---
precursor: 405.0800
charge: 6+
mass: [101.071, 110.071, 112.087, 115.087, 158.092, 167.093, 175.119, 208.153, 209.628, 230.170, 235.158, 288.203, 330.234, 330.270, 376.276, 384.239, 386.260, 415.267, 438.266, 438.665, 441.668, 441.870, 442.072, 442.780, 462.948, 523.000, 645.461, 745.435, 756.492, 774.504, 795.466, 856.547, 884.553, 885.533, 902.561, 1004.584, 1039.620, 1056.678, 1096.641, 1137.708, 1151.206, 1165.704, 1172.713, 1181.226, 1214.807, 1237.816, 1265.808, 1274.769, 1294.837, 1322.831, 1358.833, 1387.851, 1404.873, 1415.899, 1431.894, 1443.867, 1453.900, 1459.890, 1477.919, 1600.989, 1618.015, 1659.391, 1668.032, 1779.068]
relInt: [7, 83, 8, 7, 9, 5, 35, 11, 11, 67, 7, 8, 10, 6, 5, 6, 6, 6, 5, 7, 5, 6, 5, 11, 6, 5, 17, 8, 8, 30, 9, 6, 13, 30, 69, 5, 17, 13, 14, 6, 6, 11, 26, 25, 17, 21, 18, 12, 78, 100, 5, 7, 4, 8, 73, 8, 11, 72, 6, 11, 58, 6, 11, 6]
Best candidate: (+229.16)-M(+15.99)RPQTLK(+229.16)GHQEK(+229.16)IR
Confidence in the match: secure
Alternative assignments: n/a
Modifications: a TMT 6/10/11-plex tag on the N-terminus, oxidation on M1, a TMT 6/10/11-plex tag on K7 and a TMT 6/10/11-plex tag on K12 | Elemental formula: C97[13C]12H188N29[15N]3O27S | Monoisotopic mass: 2424.4356 Da | Precursor error: +0.3 ppm | Share of listed intensity explained: 56% | Bond coverage: 10 of 13 | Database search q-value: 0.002 | Protein match: Epidermal growth factor receptor kinase substrate 8-like protein 2 (EPS8L2, Q9H6S3)
Matched peaks: y1 +R at 175.12 | y2 +I at 288.20 | y3 +K(+229.16) at 645.46 | y4 +E at 774.50 | y5 +Q at 902.56 | y6 +H at 1039.62 | y7 +G at 1096.64 | y8 +K(+229.16) at 1453.90 | y9^3 +L at 523.00 | y10 +T at 1668.03 | b8^3 at 462.95 | y1-17 at 158.09 | y4-18 at 756.49 | y5-18 at 884.55 | y5-17 at 885.53 | y5-18^2 at 442.78 | y11-17 at 1779.07 | b5-64 at 795.47 | b7-64 at 1265.81 | b8-64 at 1322.83 | b9-64 at 1459.89 | immonium Q at 101.07 | immonium H at 110.07 | immonium R-17 at 112.09 | cleaved tag at 230.17

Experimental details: Sampled organism(s): Homo sapiens. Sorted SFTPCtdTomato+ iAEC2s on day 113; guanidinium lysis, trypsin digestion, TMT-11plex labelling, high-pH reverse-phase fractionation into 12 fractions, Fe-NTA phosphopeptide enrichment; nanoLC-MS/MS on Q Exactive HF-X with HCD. Sample conditions: strain: SPC2 induced pluripotent stem cell line; material: iPSC-derived alveolar epithelial type 2 cells; time: day 113 of differentiation; medium: CK+DCI medium, 3D Matrigel alveolospheres. The peptides result from digestion with trypsin. Instrument | Q Exactive HF-X. Processing: isotope clusters collapsed and converted to charge 1; other peaks left as measured.